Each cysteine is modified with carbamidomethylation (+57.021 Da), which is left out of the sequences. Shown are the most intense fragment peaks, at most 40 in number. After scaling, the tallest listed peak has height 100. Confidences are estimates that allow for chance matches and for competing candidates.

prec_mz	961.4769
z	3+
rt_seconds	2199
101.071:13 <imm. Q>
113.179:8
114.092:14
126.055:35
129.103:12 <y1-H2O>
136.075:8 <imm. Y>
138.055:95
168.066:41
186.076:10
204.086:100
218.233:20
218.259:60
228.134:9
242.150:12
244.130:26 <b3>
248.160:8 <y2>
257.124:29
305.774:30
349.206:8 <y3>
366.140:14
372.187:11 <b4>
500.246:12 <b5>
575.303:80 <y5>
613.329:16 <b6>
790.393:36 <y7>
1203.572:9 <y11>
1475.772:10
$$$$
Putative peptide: SGVQQLIQYYQDQKDANISQPETTK
Estimated confidence: highly likely
Mods: none
Bond coverage: 9 of 24
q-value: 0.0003
Source protein: Apolipoprotein F (APOF, Q13790)
Residues: 251-275
Protein's organism: Homo sapiens
Neutral mass: 2881.409 Da
Residues whose order the peaks leave open: S1-V3, I7-K14, D15-I18, S19-Q20, P21-E22, T24-K25

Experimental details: Biological source: Homo sapiens. The peptides result from digestion with trypsin. Note that the instrument was Q Exactive.